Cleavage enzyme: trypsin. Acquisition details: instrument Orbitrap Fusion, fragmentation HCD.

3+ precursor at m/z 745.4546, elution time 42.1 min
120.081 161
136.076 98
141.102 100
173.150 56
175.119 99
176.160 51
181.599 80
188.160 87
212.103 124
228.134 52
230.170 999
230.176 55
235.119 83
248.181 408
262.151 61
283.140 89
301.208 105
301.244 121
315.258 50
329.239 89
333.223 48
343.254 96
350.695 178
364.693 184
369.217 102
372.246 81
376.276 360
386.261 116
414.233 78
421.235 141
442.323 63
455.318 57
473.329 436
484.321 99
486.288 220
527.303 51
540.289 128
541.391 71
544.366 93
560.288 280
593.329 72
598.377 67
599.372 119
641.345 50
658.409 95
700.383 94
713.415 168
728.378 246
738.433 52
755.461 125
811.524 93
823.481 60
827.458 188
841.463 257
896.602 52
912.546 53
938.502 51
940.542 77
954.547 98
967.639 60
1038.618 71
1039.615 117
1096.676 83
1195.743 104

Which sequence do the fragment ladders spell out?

Converting the precursor at m/z 745.4546 (3+) to neutral mass gives 2233.342 Da.

Reading from the C-terminal end, the y series starts at water plus a proton (19.018):
y1 376.276: +357.258 = K(+229.16)
y3 896.602: +520.326 = a mass that would fit K(+229.16) + Y
y4 967.639: +71.037 = A
y5 1096.676: +129.037 = E
y6 1195.743: +99.067 = V
Difference between MH+ and the last y ion: 1038.61 = residues not identified by this step

b series (read from the N-terminus; start 1.007, a proton):
b1 301.208: +300.201 = A with the terminal +229.16
b2 372.246: +71.038 = A
b3 486.288: +114.042 = N
b4 599.372: +113.084 = L/I
b5 713.415: +114.043 = N
b6 827.458: +114.043 = N
b7 940.542: +113.084 = L/I
b8 1039.615: +99.073 = V

Combined: (tmt)-AANLNNLVVEA<gap 520.326>K(tmt). These steps give only the mass of each gap. I and L are not distinguished.

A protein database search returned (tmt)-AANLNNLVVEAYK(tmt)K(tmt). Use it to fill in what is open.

Gap 520.326 -> YK(tmt) (520.321)
Calculated mass 2233.340 Da; observed 2233.342 Da.

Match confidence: confident
Ions assigned: {"376.276": "y_1", "896.602": "y_3", "967.639": "y_4", "484.321": "y_4²⁺", "1096.676": "y_5", "1195.743": "y_6", "598.377": "y_6²⁺", "301.208": "b_1", "372.246": "b_2", "486.288": "b_3", "599.372": "b_4", "713.415": "b_5", "827.458": "b_6", "940.542": "b_7", "1039.615": "b_8", "912.546": "a_7", "136.076": "immonium Y", "230.170": "tag ion"}